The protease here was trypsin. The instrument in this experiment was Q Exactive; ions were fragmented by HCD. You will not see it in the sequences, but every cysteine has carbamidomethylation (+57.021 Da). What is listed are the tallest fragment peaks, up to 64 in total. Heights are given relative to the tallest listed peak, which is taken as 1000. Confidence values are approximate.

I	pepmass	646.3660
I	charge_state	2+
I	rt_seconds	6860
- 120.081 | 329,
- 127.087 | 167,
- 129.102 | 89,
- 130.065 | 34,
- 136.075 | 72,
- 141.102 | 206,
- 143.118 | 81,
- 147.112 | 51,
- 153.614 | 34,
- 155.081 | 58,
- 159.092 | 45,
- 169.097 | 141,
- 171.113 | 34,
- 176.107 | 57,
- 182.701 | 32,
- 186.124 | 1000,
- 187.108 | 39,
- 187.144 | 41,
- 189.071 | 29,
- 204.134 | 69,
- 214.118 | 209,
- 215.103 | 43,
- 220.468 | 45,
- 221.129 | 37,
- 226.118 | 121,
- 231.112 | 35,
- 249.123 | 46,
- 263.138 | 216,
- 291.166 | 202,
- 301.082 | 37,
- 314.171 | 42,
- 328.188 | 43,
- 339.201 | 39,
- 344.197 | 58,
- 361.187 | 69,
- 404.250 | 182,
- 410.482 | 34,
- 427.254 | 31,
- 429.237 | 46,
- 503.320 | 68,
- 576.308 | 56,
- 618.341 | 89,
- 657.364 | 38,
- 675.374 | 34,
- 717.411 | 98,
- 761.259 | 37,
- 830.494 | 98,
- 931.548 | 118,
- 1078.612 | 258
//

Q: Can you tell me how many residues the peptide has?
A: The peptide is 12 residues long.

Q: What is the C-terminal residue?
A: Lysine, symbol K.

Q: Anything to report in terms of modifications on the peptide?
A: Nope.

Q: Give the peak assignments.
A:
y1 +K 147.112
y2 +G 204.134
y3 +S 291.166
y4 +L 404.250
y5 +V 503.320
y6 +D 618.341
y7 +V 717.411
y8 +I 830.494
y9 +T 931.548
y10 +F 1078.612
b2 +NV 214.118
b3 +F 361.187
y1-18 129.102
y2-17 187.108
b6-17 657.364
a2 186.124
internal VD 215.103
internal FT-28 221.129
internal FT-18 231.112
internal FT 249.123
internal VDV 314.171
internal IVD 328.188
internal IVDV 427.254
internal TIVD 429.237
F immonium 120.081

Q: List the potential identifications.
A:
1) NVFTIVDVLSGK (prob. 99%)

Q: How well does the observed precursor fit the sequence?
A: The m/z calculates to 646.3665, so the error is -0.7 ppm.

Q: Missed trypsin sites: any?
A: Zero missed sites.

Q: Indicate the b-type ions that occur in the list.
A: b2 and b3.

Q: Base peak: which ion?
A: m/z 186.124 is assigned as a2, that is, the first 2 residues (NV), charge 1+, minus CO.